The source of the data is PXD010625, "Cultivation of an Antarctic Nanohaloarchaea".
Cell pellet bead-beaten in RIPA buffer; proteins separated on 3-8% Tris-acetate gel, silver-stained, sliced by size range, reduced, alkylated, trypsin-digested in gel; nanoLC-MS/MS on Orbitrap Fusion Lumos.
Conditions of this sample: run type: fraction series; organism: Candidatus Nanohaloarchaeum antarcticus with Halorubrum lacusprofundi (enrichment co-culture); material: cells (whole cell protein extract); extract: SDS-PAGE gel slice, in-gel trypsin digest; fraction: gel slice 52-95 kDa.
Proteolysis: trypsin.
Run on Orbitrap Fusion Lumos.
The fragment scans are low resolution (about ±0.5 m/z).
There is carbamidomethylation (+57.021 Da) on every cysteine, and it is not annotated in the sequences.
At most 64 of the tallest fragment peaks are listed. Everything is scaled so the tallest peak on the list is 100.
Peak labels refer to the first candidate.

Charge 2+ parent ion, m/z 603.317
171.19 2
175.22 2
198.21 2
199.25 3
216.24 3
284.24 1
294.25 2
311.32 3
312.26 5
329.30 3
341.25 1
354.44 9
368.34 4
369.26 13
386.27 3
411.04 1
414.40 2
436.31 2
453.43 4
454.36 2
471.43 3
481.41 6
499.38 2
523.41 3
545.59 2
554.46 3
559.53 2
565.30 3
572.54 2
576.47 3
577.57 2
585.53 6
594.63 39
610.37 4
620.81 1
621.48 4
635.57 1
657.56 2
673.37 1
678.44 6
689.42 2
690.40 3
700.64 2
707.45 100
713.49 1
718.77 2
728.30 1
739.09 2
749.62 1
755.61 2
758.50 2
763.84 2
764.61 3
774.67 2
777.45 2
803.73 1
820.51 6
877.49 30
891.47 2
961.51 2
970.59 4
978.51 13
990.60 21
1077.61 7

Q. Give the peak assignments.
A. 175.22 y1, 523.41 y4, 610.37 y5, 707.45 y6, 354.44 y6^2, 820.51 y7, 877.49 y8, 990.60 y9, 1077.61 y10, 216.24 b2, 329.30 b3, 386.27 b4, 499.38 b5, 690.40 y6-NH3, 198.21 b2-H2O, 199.25 b2-NH3, 311.32 b3-H2O, 312.26 b3-NH3, 368.34 b4-H2O, 369.26 b4-NH3, 481.41 b5-H2O, 471.43 a5, 594.63 precursor-H2O^2

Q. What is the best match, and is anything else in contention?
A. QSLGLPSANYR 0.99

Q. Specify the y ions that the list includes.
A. y1, y4, y5, y6, y7, y8, y9 and y10.